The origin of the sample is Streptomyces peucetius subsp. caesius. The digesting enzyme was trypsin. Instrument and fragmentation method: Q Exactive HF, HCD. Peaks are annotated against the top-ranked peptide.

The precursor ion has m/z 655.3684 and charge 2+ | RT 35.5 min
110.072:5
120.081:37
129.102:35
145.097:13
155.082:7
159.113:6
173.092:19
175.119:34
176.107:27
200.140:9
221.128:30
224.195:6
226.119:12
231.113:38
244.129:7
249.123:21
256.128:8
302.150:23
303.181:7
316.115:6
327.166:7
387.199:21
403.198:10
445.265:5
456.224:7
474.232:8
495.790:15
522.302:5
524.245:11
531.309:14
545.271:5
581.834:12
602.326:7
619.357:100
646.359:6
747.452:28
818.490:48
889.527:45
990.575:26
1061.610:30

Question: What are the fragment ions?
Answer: 120.081 = immonium F; 145.097 = int. TA-CO; 155.082 = int. TA-H2O; 173.092 = int. TA; 175.119 = y1; 200.140 = int. AK; 221.128 = a2; 226.119 = int. ATA-H2O; 231.113 = b2-H2O; 244.129 = int. ATA; 249.123 = b2; 302.150 = b3-H2O; 403.198 = b4-H2O; 445.265 = y8²⁺; 474.232 = b5-H2O; 495.790 = y9²⁺; 522.302 = y4; 531.309 = y10²⁺; 545.271 = b6-H2O; 581.834 = y11²⁺; 602.326 = y5-NH3; 619.357 = y5; 646.359 = p-H2O²⁺; 747.452 = y6; 818.490 = y7; 889.527 = y8; 990.575 = y9; 1061.610 = y10

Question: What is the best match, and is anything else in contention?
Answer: FTATAAKPSFIR
Conf.: 99%

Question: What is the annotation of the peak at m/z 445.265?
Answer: The peak at m/z 445.265 comes from y8²⁺, that is, the last 8 residues (AAKPSFIR), charge 2+.

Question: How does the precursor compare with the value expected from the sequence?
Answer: The m/z should be 655.3668 in theory, so the error is +2.5 ppm.

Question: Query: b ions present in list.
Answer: b2.

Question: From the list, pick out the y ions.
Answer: y1, y4, y5, y6, y7, y8, y9, y10 and y11.